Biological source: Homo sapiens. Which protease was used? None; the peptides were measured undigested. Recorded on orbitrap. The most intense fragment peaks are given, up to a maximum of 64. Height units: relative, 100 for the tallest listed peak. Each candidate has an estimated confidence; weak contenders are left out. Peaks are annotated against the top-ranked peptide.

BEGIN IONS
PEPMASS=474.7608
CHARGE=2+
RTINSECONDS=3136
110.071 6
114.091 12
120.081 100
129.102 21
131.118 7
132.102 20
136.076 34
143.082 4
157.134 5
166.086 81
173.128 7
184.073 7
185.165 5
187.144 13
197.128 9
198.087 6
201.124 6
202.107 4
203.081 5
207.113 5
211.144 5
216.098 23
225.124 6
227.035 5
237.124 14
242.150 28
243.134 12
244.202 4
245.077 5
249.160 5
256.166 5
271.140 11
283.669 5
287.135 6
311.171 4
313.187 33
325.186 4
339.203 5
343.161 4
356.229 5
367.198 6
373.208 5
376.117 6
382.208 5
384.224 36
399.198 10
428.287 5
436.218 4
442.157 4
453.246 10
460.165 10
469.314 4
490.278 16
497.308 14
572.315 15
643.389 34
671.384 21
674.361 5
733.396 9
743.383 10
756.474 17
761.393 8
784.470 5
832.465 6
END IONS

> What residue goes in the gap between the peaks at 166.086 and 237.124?
A gap of 71.038 fits alanine (A), residue mass 71.037.

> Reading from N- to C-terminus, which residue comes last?
The residue is phenylalanine (F).

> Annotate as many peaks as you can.
120.081  imm(F)
166.086  y1+
225.124  b2-NH3+
237.124  y2+
242.150  b2+
256.166  internal AAI
271.140  internal QAA
287.135  internal SQA
313.187  b3+
356.229  a4+
367.198  b4-NH3+
384.224  b4+
469.314  a5+
497.308  b5+

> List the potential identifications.
IQAAISQAF
Probability correct: 99%

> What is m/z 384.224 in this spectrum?
m/z 384.224: b4+, the first 4 residues (IQAA), charge 1+.

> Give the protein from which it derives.
Protein LZIC (LZIC, Q8WZA0), residues 81 to 89.